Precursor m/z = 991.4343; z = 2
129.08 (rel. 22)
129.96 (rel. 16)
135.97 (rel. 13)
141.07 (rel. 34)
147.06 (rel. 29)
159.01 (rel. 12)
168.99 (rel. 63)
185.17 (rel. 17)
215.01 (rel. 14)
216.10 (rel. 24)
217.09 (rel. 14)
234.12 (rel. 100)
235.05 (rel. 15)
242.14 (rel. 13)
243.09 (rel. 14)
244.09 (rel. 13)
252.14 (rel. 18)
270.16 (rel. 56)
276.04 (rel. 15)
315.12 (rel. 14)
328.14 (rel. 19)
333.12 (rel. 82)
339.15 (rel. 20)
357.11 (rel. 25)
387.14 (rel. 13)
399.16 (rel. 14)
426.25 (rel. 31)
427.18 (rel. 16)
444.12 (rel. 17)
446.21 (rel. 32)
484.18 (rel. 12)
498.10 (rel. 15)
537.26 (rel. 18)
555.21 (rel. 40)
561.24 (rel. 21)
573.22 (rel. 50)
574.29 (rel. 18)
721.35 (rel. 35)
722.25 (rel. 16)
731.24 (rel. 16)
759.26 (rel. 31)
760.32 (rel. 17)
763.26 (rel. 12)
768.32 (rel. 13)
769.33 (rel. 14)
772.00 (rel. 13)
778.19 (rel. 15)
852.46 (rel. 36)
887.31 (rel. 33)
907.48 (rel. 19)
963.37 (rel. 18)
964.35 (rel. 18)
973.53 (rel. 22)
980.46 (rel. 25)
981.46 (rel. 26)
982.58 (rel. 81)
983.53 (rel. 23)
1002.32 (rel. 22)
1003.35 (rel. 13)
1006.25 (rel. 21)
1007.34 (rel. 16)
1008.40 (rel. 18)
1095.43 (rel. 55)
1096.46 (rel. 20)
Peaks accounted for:
147.06  y1 +K
234.12  y2 +S
333.12  y3 +V
446.21  y4 +I
561.24  y5 +D
721.35  y6 +C[Carbamidomethyl]
852.46  y7 +M
980.46  y8 +Q
1095.43  y9 +D
907.48  y15++
168.99  b2 +PA
270.16  b3 +T
357.11  b4 +S
444.12  b5 +S
573.22  b6 +E
759.26  b7 +W
887.31  b8 +Q
1002.32  b9 +D
129.08  y1-H2O
216.10  y2-H2O
315.12  y3-H2O
963.37  y8-NH3
252.14  b3-H2O
339.15  b4-H2O
555.21  b6-H2O
141.07  a2
242.14  a3
731.24  a7
982.58  precursor-H2O++
159.01  immonium W
574.29  b6 iso1
722.25  y6 iso1
760.32  b7 iso1
1003.35  b9 iso1
1096.46  y9 iso1
Proposed peptide: PATSSEWQDQMC[Carbamidomethyl]DIVSK
P(correct): 99%
Also possible: -
Molecular formula: C82H128N22O31S2
Monoisotopic mass: 1980.8557 Da
Bonds covered: 15 of 16

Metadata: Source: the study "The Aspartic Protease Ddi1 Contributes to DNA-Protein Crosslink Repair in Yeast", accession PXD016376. Sample organism: Saccharomyces cerevisiae. Conditions of this sample: material: chromatin fraction. Cleaved with trypsin. Instrument: Orbitrap Fusion; fragmentation: HCD. MS2 resolution: low (0.5 m/z tolerance).